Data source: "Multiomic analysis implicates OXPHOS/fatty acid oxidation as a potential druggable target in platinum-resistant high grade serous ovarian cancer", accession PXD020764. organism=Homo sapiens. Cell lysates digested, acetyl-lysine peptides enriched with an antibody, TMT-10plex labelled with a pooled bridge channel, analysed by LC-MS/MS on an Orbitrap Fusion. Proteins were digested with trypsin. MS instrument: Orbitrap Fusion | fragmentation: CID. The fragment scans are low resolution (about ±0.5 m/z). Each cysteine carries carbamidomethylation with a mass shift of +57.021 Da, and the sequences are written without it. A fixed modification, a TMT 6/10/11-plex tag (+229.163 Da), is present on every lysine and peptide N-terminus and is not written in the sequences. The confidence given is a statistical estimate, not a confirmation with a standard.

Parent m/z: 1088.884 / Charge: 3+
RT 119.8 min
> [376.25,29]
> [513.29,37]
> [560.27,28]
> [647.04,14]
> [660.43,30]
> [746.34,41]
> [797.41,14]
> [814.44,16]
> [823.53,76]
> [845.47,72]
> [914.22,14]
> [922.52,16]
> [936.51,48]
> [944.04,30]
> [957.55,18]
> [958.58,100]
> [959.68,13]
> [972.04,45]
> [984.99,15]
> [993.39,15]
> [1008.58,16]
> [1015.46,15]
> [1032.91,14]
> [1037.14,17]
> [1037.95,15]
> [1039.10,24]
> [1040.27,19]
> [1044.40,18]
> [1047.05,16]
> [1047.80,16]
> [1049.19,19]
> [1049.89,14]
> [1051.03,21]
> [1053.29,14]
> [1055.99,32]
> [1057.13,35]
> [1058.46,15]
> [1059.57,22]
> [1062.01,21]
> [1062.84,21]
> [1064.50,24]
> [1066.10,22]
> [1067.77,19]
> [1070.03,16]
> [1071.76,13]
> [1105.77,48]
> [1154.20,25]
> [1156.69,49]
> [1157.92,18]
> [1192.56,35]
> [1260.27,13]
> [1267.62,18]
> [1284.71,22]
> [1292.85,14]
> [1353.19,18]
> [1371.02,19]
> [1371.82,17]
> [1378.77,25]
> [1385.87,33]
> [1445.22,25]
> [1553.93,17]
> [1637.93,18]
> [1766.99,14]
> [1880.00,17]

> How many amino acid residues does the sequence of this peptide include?
Peptide length = 25 residues.

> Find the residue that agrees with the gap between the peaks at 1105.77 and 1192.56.
The spacing of 86.79 matches serine (S), whose residue mass is 87.03.

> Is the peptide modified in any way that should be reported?
No modifications to list.

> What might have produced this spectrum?
* NTDSVVIFSGEGSDELTQGYIYFHK (99%)

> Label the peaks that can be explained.
y1+ +K 376.25, y2+ +H 513.29, y3+ +F 660.43, y4+ +Y 823.53, y5+ +I 936.51, y7+ +GY 1156.69, y8+ +Q 1284.71, y9+ +T 1385.87, y11++ +EL 814.44, y14++ +GSD 944.04, y15++ +E 1008.58, y16++ +G 1037.14, y18++ +FS 1154.20, y20++ +VI 1260.27, y22++ +SV 1353.19, b3+ +NTD 560.27, b5+ +SV 746.34, b6+ +V 845.47, b7+ +I 958.58, b8+ +F 1105.77, b9+ +S 1192.56, b11+ +GE 1378.77, b14+ +GSD 1637.93, b15+ +E 1766.99, b16+ +L 1880.00, b24++ 1445.22, y8-NH3+ 1267.62, y17-H2O++ 1071.76, b7+ 13C 959.68

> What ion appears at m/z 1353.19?
That peak, m/z 1353.19, is y22++: the last 22 residues (SVVIFSGEGSDELTQGYIYFHK), charge 2+.

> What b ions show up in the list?
b3, b5, b6, b7, b8, b9, b11, b14, b15, b16 and b24.

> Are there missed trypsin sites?
No missed sites.

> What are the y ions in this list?
y1, y2, y3, y4, y5, y7, y8, y9, y11, y14, y15, y16, y18, y20 and y22.